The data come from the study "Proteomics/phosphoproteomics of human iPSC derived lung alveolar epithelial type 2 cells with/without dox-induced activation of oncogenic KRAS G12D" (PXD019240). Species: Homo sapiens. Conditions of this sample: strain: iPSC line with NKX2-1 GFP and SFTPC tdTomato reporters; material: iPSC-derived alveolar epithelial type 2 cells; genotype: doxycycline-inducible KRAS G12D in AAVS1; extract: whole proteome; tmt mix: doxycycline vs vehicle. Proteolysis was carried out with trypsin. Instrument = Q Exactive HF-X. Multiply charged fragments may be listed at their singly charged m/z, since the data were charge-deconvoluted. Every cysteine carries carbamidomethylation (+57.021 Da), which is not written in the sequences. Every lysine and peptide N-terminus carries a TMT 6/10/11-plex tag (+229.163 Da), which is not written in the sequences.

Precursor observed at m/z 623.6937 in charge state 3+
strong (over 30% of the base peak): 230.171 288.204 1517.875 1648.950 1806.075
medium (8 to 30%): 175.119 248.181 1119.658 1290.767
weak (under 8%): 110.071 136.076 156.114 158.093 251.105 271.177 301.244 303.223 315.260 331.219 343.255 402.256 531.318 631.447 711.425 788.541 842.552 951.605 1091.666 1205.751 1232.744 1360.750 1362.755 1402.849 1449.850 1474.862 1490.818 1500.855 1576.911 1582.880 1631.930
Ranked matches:
* TAM(+15.99)KYNLGLDLR (90%)
Modified residues: oxidation on M3
Molecular formula: C77[13C]8H143N19[15N]2O23S
Monoisotopic mass: 1868.0595 Da
Error: -0.1 ppm
Matched intensity: 60%
Bond coverage: 4 of 11
Neutral mass: 1868.059 Da
Order not shown by the fragments: M3-D10
What each peak is: {"136.08": "imm Y", "158.09": "y1-NH3", "175.12": "y1", "230.17": "whole tag", "271.18": "y2-NH3", "288.20": "y2", "303.22": "a1", "331.22": "b1", "402.26": "b2", "842.55": "b4-CH4SO", "1119.66": "b6-CH4SO", "1232.74": "b7-CH4SO", "1402.85": "b9-CH4SO", "1474.86": "y11-CH4SO", "1517.88": "b10-CH4SO"}